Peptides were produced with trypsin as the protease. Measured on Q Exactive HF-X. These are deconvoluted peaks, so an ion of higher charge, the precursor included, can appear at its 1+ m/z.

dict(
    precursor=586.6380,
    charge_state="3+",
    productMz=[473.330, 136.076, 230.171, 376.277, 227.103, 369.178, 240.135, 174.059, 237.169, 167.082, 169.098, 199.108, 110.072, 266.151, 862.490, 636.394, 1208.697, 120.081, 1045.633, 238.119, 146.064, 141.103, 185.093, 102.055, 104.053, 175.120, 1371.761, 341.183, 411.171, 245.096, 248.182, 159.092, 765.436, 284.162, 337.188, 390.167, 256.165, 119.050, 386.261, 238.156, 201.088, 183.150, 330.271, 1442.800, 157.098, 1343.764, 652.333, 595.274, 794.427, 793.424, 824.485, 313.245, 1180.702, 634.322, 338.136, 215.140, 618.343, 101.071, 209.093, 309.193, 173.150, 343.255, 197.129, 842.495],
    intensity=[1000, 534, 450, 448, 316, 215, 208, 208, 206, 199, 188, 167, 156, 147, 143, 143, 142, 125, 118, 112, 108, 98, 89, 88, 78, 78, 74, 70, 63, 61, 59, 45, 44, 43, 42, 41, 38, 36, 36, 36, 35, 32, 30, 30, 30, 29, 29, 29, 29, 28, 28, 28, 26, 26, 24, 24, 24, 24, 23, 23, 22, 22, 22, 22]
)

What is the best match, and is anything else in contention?
(ac)-MAPSVPAAEPEYPK(tmt)
Match confidence: confident, 99%

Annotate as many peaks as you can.
imm E at 102.055 | imm M at 104.053 | imm Y at 136.076 | int. AP-CO at 141.103 | a1 at 146.064 | int. PS-CO at 157.098 | int. PS-H2O at 167.082 | int. AP at 169.098 | b1 at 174.059 | int. PS at 185.093 | int. VP at 197.129 | int. EP-CO at 199.108 | int. AE at 201.088 | int. EP-H2O at 209.093 | int. EP at 227.103 | intact tag at 230.171 | y2 2+ at 237.169 | int. PAA at 240.135 | b2 at 245.096 | int. PSV-H2O at 266.151 | int. PSV at 284.162 | int. PAAE at 369.178 | y1 at 376.277 | int. PEY at 390.167 | b4-H2O at 411.171 | y2 at 473.330 | int. PAAEPE at 595.274 | y3 at 636.394 | y4 at 765.436 | y5 at 862.490

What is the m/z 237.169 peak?
The annotation at m/z 237.169 is y2 2+, which stands for the last 2 residues (PK), charge 2+.

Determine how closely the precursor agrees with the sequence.
Calculated m/z: 586.6376; error: +0.7 ppm.

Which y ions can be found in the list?
y1, y2, y3, y4 and y5.

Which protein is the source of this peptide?
Adenylate kinase 2, mitochondrial (AK2, P54819), residues 1 to 14.